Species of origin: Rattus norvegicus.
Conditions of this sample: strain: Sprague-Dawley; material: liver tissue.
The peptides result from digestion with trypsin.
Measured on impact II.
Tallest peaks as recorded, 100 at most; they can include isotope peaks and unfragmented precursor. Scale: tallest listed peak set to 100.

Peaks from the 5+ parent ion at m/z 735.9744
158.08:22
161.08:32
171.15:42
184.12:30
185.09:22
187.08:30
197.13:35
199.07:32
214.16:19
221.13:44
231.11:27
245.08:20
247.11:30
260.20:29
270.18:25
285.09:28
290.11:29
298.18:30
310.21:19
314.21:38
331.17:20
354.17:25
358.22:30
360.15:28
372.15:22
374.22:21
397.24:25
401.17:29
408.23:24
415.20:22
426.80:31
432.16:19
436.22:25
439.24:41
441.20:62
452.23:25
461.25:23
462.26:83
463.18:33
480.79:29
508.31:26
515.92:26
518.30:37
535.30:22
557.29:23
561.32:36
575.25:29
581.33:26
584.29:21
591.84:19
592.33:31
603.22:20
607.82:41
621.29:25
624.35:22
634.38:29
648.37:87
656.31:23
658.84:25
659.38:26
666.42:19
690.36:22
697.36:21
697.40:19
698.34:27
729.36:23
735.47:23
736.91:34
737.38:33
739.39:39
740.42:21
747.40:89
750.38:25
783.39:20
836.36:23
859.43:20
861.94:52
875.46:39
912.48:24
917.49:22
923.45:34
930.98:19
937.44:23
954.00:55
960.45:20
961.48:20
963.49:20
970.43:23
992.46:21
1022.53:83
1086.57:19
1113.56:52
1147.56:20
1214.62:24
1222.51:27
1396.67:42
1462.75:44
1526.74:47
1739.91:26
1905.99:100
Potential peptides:
1. LGQHVPTLHPTSEELTIAGMTFTTFDLGGHLQAR | probable
Mods: none
Elemental formula: C163H255N45O50S
Calculated monoisotopic mass: 3674.8515 Da
Precursor error: -4.3 ppm
Share of listed intensity explained: 17%
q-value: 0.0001
Source protein: Small COPII coat GTPase SAR1B (Sar1b, Q5HZY2)
Position in protein: 50-83
Protein's organism: Rattus norvegicus
Labelled peaks:
m/z 374.22: y3
m/z 624.35: y5
m/z 1113.56: y10
m/z 557.29: y10++
m/z 1214.62: y11
m/z 607.82: y11++
m/z 439.24: y12+++
m/z 1462.75: y13
m/z 436.22: b4
m/z 535.30: b5
m/z 1526.74: b14
m/z 690.36: b13-H2O++
m/z 861.94: b16-H2O++
m/z 954.00: b18-H2O++
m/z 408.23: a4